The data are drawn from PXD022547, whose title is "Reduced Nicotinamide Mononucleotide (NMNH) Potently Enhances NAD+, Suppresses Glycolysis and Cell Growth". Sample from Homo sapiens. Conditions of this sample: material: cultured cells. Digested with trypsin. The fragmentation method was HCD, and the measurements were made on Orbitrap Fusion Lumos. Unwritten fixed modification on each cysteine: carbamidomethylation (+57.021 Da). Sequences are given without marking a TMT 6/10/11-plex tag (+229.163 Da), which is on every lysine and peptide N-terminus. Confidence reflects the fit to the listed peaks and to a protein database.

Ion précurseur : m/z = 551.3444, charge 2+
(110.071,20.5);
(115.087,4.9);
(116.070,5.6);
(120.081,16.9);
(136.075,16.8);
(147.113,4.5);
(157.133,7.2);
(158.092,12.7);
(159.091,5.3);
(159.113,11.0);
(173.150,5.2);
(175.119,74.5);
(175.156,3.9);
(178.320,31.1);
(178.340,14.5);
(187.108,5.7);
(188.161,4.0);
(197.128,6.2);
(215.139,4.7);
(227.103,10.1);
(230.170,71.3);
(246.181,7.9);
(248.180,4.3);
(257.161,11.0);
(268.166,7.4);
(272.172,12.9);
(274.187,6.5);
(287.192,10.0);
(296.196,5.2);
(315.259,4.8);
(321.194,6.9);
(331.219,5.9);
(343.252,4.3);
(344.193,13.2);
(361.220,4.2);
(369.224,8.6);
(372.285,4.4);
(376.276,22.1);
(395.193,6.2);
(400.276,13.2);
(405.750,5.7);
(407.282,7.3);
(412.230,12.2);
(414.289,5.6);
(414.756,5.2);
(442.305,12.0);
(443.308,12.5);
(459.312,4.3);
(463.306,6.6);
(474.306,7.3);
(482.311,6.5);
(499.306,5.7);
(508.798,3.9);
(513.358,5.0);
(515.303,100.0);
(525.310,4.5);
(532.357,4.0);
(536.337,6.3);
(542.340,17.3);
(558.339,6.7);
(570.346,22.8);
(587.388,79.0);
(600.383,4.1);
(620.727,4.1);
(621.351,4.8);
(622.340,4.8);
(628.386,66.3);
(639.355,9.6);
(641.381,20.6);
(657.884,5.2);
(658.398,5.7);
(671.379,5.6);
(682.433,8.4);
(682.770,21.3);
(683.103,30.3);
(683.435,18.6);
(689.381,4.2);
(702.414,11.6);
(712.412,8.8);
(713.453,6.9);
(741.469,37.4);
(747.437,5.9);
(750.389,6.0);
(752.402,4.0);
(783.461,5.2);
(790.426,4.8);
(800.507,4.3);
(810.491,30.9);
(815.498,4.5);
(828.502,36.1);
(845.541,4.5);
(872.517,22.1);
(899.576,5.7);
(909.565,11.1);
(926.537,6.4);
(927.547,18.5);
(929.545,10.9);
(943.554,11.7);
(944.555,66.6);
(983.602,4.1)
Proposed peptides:
1. GLDLISVR (99%)
Monoisotopic mass: 1100.6756 Da
Explained intensity: 47%
Bond coverage: 7 of 7
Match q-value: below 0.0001
Taxon: Homo sapiens
Order not fixed by the main ion series: none
Ion assignments:
y1+ 175.119
y2+ 274.187
y3+ 361.220
y4+ 474.306
y5+ 587.388
y6+ 702.414
y7+ 815.498
b1+ 287.192
b2+ 400.276
b3+ 515.303
b4+ 628.386
b5+ 741.469
b6+ 828.502
y1-NH3+ 158.092
y2-NH3+ 257.161
y3-NH3+ 344.193
b6-H2O+ 810.491
b7-H2O+ 909.565
a2+ 372.285
a6+ 800.507
precursor-H2O++ 542.340
int SV-CO 159.113
int SV 187.108
intact tag 230.170